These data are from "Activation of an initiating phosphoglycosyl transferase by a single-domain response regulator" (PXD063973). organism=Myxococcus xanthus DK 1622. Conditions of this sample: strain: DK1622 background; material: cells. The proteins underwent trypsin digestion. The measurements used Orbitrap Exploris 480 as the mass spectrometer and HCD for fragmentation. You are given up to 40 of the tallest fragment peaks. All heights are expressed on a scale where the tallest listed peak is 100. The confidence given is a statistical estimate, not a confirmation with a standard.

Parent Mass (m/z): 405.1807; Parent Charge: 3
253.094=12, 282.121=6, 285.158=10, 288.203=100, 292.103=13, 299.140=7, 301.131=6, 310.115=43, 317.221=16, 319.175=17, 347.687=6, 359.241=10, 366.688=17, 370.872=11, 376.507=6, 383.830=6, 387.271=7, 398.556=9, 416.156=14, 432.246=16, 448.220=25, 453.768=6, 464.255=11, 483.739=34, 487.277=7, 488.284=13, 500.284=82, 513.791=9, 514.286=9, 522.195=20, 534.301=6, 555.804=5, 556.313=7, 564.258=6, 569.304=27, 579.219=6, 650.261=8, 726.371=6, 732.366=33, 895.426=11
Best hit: SC(+57.02)AYYHDIGK
Certainty: secure, 99%
Alternatives: nothing close
Modified residues: carbamidomethylation on C2; Molecular formula: C53H76N14O17S; Theoretical neutral mass: 1212.5234 Da; Precursor error: -2.5 ppm; Explained intensity: 31%; Bond coverage: 6 of 9; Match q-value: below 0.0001; Observed mass: 1212.520 Da; Order not fixed by the main ion series: S1-C2, I8-K10
Fragment annotation:
285.158,y5++
317.221,y3
366.688,y6++
416.156,int. YHD
432.246,y4
448.220,y7++
483.739,y8++
569.304,y5
579.219,int. YYHD
732.366,y6
895.426,y7